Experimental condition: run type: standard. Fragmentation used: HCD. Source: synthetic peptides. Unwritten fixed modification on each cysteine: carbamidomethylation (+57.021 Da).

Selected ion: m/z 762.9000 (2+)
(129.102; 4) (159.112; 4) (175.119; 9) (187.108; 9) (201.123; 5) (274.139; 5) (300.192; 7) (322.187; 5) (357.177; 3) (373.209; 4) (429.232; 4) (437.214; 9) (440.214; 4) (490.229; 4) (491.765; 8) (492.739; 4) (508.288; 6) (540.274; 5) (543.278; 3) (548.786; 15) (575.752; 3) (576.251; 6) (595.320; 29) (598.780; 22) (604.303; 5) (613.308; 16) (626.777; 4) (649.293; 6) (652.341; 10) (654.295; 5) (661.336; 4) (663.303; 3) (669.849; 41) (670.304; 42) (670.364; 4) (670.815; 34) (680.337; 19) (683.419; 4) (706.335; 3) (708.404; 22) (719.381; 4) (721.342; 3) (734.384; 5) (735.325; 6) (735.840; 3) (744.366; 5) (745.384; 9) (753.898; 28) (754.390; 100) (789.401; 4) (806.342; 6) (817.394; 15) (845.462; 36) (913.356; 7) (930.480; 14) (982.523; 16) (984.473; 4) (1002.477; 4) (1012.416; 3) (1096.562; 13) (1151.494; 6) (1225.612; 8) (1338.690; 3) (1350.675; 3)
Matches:
- SVLENHHISSVFR, probability 99%
PTMs: none
Precursor error: +0.6 ppm
Share of listed intensity explained: 68%
Cleavages seen: 11 of 12
Precursor neutral mass: 1523.785 Da
Assigned peaks:
(129.102; 4) [n/a] (159.112; 4) [a2] (175.119; 9) [y1] (187.108; 9) [b2] (201.123; 5) [internal-IS] (274.139; 5) [internal-SSV] (300.192; 7) [b3] (322.187; 5) [y2] (357.177; 3) [internal-LEN] (373.209; 4) [n/a] (429.232; 4) [b4] (437.214; 9) [n/a] (440.214; 4) [n/a] (490.229; 4) [n/a] (491.765; 8) [y8^2+] (492.739; 4) [n/a] (508.288; 6) [y4] (540.274; 5) [y9-NH3^2+] (543.278; 3) [b5] (548.786; 15) [y9^2+] (575.752; 3) [n/a] (576.251; 6) [n/a] (595.320; 29) [y5] (598.780; 22) [n/a] (604.303; 5) [y10-H2O^2+] (613.308; 16) [y10^2+] (626.777; 4) [n/a] (649.293; 6) [n/a] (652.341; 10) [a6] (654.295; 5) [n/a] (661.336; 4) [y11-NH3^2+] (663.303; 3) [n/a] (669.849; 41) [y11^2+] (670.304; 42) [n/a] (670.364; 4) [n/a] (670.815; 34) [n/a] (680.337; 19) [b6] (683.419; 4) [n/a] (706.335; 3) [n/a] (708.404; 22) [y6] (719.381; 4) [y12^2+] (721.342; 3) [n/a] (734.384; 5) [n/a] (735.325; 6) [n/a] (735.840; 3) [n/a] (744.366; 5) [n/a] (745.384; 9) [n/a] (753.898; 28) [parent-H2O^2+] (754.390; 100) [parent-NH3^2+] (789.401; 4) [a7] (806.342; 6) [n/a] (817.394; 15) [b7] (845.462; 36) [y7] (913.356; 7) [n/a] (930.480; 14) [b8] (982.523; 16) [y8] (984.473; 4) [n/a] (1002.477; 4) [n/a] (1012.416; 3) [n/a] (1096.562; 13) [y9] (1151.494; 6) [n/a] (1225.612; 8) [y10] (1338.690; 3) [y11] (1350.675; 3) [b12]